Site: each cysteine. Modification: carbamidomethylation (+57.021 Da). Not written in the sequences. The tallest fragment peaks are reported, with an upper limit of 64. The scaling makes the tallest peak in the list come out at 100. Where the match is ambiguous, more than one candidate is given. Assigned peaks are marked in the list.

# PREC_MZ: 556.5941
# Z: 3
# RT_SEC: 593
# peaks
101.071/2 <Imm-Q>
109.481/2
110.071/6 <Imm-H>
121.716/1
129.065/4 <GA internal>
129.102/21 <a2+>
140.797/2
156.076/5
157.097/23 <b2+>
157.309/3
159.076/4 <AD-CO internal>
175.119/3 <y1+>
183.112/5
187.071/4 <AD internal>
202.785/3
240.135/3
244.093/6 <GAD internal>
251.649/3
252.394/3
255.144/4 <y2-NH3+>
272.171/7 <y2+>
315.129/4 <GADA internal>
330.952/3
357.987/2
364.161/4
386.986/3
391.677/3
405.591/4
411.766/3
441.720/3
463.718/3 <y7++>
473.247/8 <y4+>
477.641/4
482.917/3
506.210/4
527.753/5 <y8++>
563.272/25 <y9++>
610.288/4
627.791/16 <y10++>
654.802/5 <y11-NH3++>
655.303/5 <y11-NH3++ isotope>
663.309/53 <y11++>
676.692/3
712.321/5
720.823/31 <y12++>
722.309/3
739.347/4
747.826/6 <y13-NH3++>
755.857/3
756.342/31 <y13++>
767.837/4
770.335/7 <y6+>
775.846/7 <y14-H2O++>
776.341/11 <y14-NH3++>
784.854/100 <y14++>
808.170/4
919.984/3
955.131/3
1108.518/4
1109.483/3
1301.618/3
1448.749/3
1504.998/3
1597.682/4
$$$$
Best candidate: VGADAEAQRCHSNPR
How sure: 99%
Close rivals: nothing close
PTMs: only the fixed ones; Formula: C65H106N26O24S; Monoisotopic mass: 1666.7594 Da; Mass error: +0.6 ppm; Measured neutral mass: 1666.760 Da; Residues the ladder does not order: C10-H11, S12-N13

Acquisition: Conditions of this sample: run type: standard. The technique used to fragment the peptides was HCD. Source: synthetic peptides.